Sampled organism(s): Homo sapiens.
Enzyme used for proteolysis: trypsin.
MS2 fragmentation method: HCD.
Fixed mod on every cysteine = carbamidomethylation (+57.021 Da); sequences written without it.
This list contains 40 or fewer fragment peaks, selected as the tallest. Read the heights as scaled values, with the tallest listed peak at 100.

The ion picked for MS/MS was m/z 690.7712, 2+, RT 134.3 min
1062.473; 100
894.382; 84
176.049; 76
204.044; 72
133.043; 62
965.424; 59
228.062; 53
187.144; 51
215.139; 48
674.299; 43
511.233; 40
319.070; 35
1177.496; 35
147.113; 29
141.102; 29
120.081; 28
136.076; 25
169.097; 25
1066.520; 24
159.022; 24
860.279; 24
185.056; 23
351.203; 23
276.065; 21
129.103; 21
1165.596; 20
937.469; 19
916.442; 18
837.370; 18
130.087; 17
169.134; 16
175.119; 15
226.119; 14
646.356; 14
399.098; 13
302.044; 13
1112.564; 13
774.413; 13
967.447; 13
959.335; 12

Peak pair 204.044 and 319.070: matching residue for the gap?
A residue mass of 115.027, that of aspartate (D), matches the observed gap of 115.026.

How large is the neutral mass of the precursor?
1379.528 Da; that is (m/z − 1.00728) times 2.

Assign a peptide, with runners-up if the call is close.
(carb)-CDPAGYYCGFK
Reliability: high

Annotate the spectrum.
120.08	imm F
129.10	y1-H2O
130.09	y1-NH3
133.04	imm C(cam)
136.08	imm Y
141.10	internal PA-CO
147.11	y1
169.10	internal PA
176.05	a1
204.04	b1
226.12	internal PAG
319.07	b2
351.20	y3
511.23	y4
674.30	y5
837.37	y6
894.38	y7
965.42	y8
1062.47	y9
1177.50	y10
Probable second peptide in the scan: TLVEYQELTGAR, 2+, precursor 690.36. Ions: y1 175.12, b2 215.14, y6 646.36, y7 774.41, y8 937.47, y9 1066.52